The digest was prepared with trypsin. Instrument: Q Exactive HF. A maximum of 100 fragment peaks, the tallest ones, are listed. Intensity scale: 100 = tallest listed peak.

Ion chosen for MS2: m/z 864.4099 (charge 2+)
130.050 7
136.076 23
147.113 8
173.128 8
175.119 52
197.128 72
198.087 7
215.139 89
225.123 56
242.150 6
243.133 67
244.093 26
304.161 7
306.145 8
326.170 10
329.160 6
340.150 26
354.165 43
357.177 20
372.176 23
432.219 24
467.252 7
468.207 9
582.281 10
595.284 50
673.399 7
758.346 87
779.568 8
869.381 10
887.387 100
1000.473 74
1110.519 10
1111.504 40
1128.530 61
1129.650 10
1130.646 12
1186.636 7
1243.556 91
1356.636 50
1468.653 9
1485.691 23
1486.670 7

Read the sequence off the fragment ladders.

The neutral mass calculated from the precursor m/z 864.4099 and charge 2+ is 1726.805 Da.

y series, read from the C-terminus, beginning at water plus a proton (19.018):
y1 175.119: +156.101 = R
y2 304.161: +129.042 = E
y3 432.219: +128.058 = Q
y4 595.284: +163.065 = Y
y5 758.346: +163.062 = Y
y6 887.387: +129.041 = E
y7 1000.473: +113.086 = L/I
y8 1128.530: +128.057 = Q
y9 1243.556: +115.026 = D
y10 1356.636: +113.080 = L/I
y11 1485.691: +129.055 = E
Subtracting the last y ion from MH+: 242.12 = a mass that would fit E + L/I, or K + N

b series | from N-terminus | start H+ (1.007):
b2 243.133: +242.126 = a mass that would fit E + L/I, or K + N
b3 372.176: +129.043 = E

So far the sequence reads <242.126>ELDQLEYYQER, with masses in place of the unread parts. Any L could be I.

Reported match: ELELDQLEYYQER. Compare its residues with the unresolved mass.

Gap 242.126 -> EL (242.127)
Total: 1726.805 Da calculated, 1726.805 Da from the precursor.

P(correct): 0.99
Peak annotations: 136.076: Y immonium; 175.119: y1; 215.139: a2; 225.123: b2-H2O; 242.150: internal QL; 243.133: b2; 244.093: internal DQ; 304.161: y2; 354.165: b3-H2O; 357.177: internal LDQ; 372.176: b3; 432.219: y3; 467.252: b4-H2O; 582.281: b5-H2O; 595.284: y4; 758.346: y5; 869.381: y6-H2O; 887.387: y6; 1000.473: y7; 1110.519: y8-H2O; 1111.504: y8-NH3; 1128.530: y8; 1243.556: y9; 1356.636: y10; 1468.653: y11-NH3; 1485.691: y11